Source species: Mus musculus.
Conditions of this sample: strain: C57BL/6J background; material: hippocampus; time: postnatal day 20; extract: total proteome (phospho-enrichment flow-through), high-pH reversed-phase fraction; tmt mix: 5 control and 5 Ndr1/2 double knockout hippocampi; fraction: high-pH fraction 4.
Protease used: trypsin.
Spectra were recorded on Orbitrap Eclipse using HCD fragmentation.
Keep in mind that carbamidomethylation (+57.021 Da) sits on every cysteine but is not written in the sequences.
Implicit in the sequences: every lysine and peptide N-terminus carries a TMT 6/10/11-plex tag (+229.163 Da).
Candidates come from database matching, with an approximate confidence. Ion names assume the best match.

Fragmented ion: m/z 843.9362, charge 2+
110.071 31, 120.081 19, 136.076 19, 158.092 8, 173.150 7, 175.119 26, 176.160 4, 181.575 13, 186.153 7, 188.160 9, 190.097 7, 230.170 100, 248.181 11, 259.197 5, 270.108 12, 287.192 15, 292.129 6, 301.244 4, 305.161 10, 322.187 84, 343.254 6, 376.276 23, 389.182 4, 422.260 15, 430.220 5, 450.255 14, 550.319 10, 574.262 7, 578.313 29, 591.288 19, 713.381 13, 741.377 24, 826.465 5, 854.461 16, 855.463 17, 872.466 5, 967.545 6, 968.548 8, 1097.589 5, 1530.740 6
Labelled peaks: 175.119 y1; 322.187 y2; 591.288 y5; 287.192 b1; 450.255 b2; 578.313 b3; 741.377 b4; 854.461 b5; 967.545 b6; 158.092 y1-17; 305.161 y2-17; 574.262 y5-17; 259.197 a1; 422.260 a2; 550.319 a3; 713.381 a4; 826.465 a5; 270.108 internal PGD; 292.129 internal YQ; 120.081 Imm-F; 136.076 Imm-Y; 230.170 whole tag; 855.463 b5 iso1
Possible sequences:
1. GYQYLLEPGDFR | confident, 99%
Modified residues: only the fixed ones
Elemental formula: C76[13C]4H116N17[15N]O22
Mass error: -2.2 ppm
Matched intensity: 75%
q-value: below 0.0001
Source protein: Beta-crystallin B1 (Crybb1, Q9WVJ5)
Residues: 201-212
Species: Mus musculus
Residues the ladder does not order: P8-D10